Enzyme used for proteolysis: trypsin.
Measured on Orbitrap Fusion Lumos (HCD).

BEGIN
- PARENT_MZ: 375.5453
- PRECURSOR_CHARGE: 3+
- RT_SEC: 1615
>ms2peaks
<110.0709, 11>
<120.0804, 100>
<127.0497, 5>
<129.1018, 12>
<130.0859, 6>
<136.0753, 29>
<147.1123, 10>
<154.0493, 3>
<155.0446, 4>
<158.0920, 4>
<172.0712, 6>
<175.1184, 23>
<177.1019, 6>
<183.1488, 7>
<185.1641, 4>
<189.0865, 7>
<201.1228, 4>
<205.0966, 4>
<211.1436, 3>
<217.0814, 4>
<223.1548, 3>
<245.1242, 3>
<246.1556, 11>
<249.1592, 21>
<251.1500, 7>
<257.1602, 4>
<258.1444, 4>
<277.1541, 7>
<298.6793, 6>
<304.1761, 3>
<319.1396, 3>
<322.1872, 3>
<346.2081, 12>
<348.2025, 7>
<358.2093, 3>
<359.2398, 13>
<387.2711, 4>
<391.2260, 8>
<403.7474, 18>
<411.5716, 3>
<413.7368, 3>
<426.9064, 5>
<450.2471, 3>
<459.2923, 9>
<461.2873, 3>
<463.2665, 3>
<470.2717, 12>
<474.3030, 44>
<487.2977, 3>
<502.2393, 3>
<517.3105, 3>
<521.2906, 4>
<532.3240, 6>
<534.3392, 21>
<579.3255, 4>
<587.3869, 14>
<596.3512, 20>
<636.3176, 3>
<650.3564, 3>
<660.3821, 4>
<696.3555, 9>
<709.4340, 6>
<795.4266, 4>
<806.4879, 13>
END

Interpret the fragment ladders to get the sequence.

Taking the precursor at m/z 375.5453 with its charge of 3+, we get a neutral mass of 1123.614 Da.

The y ions, taken from the C-terminus, build up from water plus a proton (19.018):
y1 147.1123: +128.0945 = K
y3 346.2081: +199.0958 = a gap that could be A + Q
y4 459.2923: +113.0842 = L/I
y5 596.3512: +137.0589 = H
y6 709.4340: +113.0828 = L/I
y7 806.4879: +97.0539 = P
Beyond the last y ion, up to the whole peptide (MH+): 318.13 = a gap (residues unknown)

b ladder (N-terminus first), start = proton (1.007):
b2 205.0966: +204.0893 = a gap that could be F + G
b3 319.1396: +114.0430 = N

Putting the steps together: [gap 204.0893]NPLHL[gap 199.0958]K. This is not a full sequence. L is written for L/I.

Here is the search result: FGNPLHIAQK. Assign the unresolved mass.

- FG: calculated 204.090, observed 204.0893
- AQ: calculated 199.096, observed 199.0958
Peptide mass: 1123.614 Da (calculated).

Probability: 0.99
Interpreted peaks:
110.07	imm. H
120.08	imm. F
129.10	y1-H2O
130.09	y1-NH3
147.11	y1
177.10	a2
205.10	b2
257.16	y2-H2O
258.14	y2-NH3
298.68	y5^2
319.14	b3
322.19	internal HIA
346.21	y3
348.20	internal PLH
403.75	y7^2
450.25	internal HIAQ
459.29	y4
461.29	internal PLHI
532.32	internal PLHIA
579.33	y5-NH3
596.35	y5
660.38	internal PLHIAQ
709.43	y6
806.49	y7